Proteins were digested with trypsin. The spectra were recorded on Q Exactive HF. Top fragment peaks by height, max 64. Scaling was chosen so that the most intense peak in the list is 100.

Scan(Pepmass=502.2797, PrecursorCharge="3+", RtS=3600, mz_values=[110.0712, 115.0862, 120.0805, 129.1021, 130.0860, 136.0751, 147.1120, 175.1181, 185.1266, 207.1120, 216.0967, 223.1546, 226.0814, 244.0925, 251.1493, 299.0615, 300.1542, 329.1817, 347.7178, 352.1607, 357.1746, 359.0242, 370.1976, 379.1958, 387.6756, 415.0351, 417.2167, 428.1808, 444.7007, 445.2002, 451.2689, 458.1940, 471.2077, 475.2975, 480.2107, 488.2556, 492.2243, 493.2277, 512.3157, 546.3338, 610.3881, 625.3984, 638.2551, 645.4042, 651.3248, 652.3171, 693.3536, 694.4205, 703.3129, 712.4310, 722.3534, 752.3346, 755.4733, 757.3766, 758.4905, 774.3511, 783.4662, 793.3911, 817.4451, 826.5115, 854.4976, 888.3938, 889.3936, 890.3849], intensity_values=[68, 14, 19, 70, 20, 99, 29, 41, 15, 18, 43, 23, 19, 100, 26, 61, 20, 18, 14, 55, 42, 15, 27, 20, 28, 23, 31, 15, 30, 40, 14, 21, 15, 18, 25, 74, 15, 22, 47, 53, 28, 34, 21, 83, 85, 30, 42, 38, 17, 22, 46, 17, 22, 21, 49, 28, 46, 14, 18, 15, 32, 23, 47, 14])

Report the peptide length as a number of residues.
Peptide length = 13 residues.

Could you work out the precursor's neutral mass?
Neutral mass = 3 × (m/z − 1.00728) = 1503.817 Da.

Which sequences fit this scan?
RIIELSAAYANQR - firm, 99%

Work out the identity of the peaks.
immonium Y at 136.0751; y1 at 175.1181; b6-H2O^2 at 347.7178; y3 at 417.2167; y4 at 488.2556; b4 at 512.3157; b5 at 625.3984; b6-H2O at 694.4205; b6 at 712.4310; y6 at 722.3534; a7 at 755.4733; b7 at 783.4662; y7 at 793.3911; a8 at 826.5115; b8 at 854.4976

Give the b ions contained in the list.
b4, b5, b6, b7 and b8.